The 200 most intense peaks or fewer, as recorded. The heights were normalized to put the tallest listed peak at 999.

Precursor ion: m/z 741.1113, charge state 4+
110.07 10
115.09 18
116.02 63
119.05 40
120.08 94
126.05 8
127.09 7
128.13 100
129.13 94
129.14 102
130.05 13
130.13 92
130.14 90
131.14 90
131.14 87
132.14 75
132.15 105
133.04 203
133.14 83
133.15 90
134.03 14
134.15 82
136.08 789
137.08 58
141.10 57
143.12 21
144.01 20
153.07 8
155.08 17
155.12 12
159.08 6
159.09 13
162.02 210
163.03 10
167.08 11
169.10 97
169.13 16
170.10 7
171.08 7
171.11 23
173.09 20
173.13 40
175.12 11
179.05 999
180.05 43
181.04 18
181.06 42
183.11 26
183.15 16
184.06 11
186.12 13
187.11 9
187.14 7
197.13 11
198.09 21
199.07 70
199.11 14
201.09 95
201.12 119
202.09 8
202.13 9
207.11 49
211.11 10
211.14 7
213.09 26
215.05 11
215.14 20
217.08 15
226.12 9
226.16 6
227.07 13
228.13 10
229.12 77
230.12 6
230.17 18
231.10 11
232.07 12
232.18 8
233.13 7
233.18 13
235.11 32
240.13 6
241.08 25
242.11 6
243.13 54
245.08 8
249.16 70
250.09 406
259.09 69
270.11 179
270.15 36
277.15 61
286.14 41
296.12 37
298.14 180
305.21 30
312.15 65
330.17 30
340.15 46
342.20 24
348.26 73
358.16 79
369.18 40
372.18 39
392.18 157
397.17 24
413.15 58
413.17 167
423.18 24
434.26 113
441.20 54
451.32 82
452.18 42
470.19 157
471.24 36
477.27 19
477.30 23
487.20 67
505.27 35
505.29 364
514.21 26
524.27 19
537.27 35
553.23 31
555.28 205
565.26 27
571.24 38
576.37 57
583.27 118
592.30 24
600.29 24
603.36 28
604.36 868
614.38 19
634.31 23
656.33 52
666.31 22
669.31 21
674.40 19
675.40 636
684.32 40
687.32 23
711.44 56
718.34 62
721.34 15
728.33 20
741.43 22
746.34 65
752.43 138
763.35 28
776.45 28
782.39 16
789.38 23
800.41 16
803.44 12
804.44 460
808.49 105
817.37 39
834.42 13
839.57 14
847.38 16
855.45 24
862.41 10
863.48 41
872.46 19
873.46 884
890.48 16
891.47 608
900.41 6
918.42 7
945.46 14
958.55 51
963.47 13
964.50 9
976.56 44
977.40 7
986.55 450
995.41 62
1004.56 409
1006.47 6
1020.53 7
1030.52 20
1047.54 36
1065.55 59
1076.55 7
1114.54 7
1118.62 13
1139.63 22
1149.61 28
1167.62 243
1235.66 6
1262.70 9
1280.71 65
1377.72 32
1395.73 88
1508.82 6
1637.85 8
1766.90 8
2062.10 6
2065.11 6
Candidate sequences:
  [TMTpro]-EAVAESLYLDLEEVTPAEDGIYAC[Carbamidomethyl] - confident, 99%
Modified residues: a TMTpro tag on the N-terminus and carbamidomethylation on C24 | Calculated monoisotopic mass: 2960.4173 Da | Matched intensity: 79% | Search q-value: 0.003 | From protein: Myelin-associated glycoprotein (Mag, P07722) | Organism: Rattus norvegicus | Measured neutral mass: 2960.416 Da | Peptide ends: one end was not made by the enzyme
Peak labels:
y1+: 179.05
y2+: 250.09
y3+: 413.15
y9+: 995.41
b1+: 434.26
b2+: 505.29
b3+: 604.36
b4+: 675.40
b5+: 804.44
b6+: 891.47
b7+: 1004.56
b8+: 1167.62
b9+: 1280.71
b10+: 1395.73
b11+: 1508.82
b12+: 1637.85
b13+: 1766.90
y2-H2O+: 232.07
y9-H2O+: 977.40
b6-H2O+: 873.46
b7-H2O+: 986.55
b8-H2O+: 1149.61
b9-H2O+: 1262.70
b10-H2O+: 1377.72
a2+: 477.30
a3+: 576.37
a5+: 776.45
a6+: 863.48
a7+: 976.56
a8+: 1139.63
PA-CO internal: 141.10
AV-CO internal: 143.12
PA internal: 169.10
AV internal: 171.11
AE-CO internal: 173.09
SL-CO internal: 173.13
SL-H2O internal: 183.11
ES-H2O internal: 199.07
TP internal: 199.11
AE internal: 201.09
SL internal: 201.12
YA-CO internal: 207.11
LE-CO internal: 215.14
ES internal: 217.08
ED-H2O internal: 227.07
LD internal: 229.12
EE-CO internal: 231.10
YA internal: 235.11
EE-H2O internal: 241.08
LE internal: 243.13
ED internal: 245.08
LY-CO internal: 249.16
EE internal: 259.09
TPA internal: 270.15
LY internal: 277.15
DGI internal: 286.14
PAE internal: 298.14
ESL-H2O internal: 312.15
ESL internal: 330.17
LDL internal: 342.20
DLE internal: 358.16
LEE internal: 372.18
YLD internal: 392.18
PAED internal: 413.17
PAEDG internal: 470.19
LDLE internal: 471.24
SLYL internal: 477.27
DLEE internal: 487.20
LYLD internal: 505.27
PAEDGI internal: 583.27
imm. C(cam): 133.04
imm. Y: 136.08
tag ion: 305.21
tag reporter: 128.13
tag reporter: 129.13
tag reporter: 129.14
tag reporter: 130.13
tag reporter: 130.14
tag reporter: 131.14
tag reporter: 131.14
tag reporter: 132.14
tag reporter: 132.15
tag reporter: 133.14
tag reporter: 133.15
tag reporter: 134.15
imm. Y iso1: 137.08
PA internal iso1: 170.10
y1+ iso1: 180.05
AE internal iso1: 202.09
SL internal iso1: 202.13
LD internal iso1: 230.12

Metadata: The sample derives from Rattus norvegicus. Sample conditions: material: hippocampus; time: aged (70 weeks old at start); tmt mix: ethanol gavage and water gavage rats; fraction: 9. Enzymatic digestion was performed using trypsin. Tandem mass spectra were obtained on Q Exactive HF.